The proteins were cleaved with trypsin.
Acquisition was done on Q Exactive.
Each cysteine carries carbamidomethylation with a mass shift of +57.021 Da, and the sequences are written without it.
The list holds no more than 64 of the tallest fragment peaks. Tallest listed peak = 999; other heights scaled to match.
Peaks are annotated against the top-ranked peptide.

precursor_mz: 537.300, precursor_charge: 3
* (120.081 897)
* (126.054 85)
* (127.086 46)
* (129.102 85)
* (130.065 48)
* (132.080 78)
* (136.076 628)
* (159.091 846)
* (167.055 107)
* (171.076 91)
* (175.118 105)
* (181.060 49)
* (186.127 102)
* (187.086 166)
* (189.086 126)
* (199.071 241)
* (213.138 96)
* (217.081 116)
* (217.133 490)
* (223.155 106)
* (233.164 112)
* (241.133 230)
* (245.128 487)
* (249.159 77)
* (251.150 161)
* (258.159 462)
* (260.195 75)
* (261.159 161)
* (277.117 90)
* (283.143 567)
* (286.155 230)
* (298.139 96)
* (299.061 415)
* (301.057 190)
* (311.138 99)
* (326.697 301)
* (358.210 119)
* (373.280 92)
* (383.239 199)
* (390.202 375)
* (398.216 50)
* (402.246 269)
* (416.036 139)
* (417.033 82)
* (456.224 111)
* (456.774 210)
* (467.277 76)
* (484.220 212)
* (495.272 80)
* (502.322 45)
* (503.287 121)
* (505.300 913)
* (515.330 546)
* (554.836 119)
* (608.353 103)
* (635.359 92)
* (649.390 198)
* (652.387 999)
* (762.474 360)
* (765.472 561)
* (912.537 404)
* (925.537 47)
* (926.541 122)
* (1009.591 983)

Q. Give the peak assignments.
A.
120.081	immonium F
159.091	immonium W
175.118	y1
189.086	a2
199.071	b2-H2O
217.081	b2
217.133	internal PF-CO
223.155	internal LH-CO
233.164	internal FL-CO
245.128	internal PF
251.150	internal LH
258.159	internal VW-CO
261.159	internal FL
286.155	internal VW
298.139	b3-H2O
326.697	y5++
358.210	internal PFL
383.239	y6++
398.216	internal FLH
402.246	y3
456.774	y7++
484.220	b4-H2O
495.272	internal PFLH
505.300	y8++
515.330	y4
554.836	y9++
608.353	internal PFLHL
635.359	y5-NH3
652.387	y5
765.472	y6
912.537	y7
1009.591	y8

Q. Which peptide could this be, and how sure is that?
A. ESVWVPFLHLLNR 99%
Probable co-eluting peptide: FYLFELLK, 2+, precursor 536.81. Ions: y2 260.195, b2 311.138, y3 373.280, y4 502.322, y5 649.390, y6 762.474, y7 925.537